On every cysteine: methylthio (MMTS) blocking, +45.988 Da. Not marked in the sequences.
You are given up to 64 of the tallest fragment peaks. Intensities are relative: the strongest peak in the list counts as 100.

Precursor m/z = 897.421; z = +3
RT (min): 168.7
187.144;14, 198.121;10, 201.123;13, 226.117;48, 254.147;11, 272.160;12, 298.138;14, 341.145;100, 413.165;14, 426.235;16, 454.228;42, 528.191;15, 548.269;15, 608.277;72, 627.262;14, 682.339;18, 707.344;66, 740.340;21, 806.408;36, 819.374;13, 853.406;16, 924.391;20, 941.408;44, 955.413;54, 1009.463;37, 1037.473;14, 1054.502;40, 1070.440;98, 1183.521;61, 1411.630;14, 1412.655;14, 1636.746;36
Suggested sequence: NSPAEDDVIIPQDILDCVVTNSMR (90%)
Chemical formula: C111H184N30O41S3
Calculated monoisotopic mass: 2689.2397 Da
Intensity explained: 83%
Backbone bonds with an ion: 9 of 23
Source protein: Nucleoporin NUP85 (NUP85, P46673)
Residues: 598-621
Taxon: Saccharomyces cerevisiae
Residues whose order the peaks leave open: N1-I9, P11-Q12, D13-I14, T20-R24
Marked peaks:
608.277 y5
707.344 y6
806.408 y7
955.413 y8
1070.440 y9
1183.521 y10
1411.630 y12
1636.746 y14
941.408 b9
1054.502 b10
924.391 b9-NH3
1037.473 b10-NH3
198.121 internal-PQ-CO
201.123 internal-VT
226.117 internal-PQ
298.138 internal-PAE
341.145 internal-PQD
413.165 internal-PAED
454.228 internal-IPQD
528.191 internal-PAEDD
627.262 internal-PAEDDV
682.339 internal-PQDILD

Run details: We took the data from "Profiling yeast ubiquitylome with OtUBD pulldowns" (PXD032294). Sample: Saccharomyces cerevisiae. Sample details: material: whole cell lysate, affinity pulldown eluate; medium: YPD; time: mid-exponential phase. Digestion protease: trypsin. Instrument for these spectra: Q Exactive.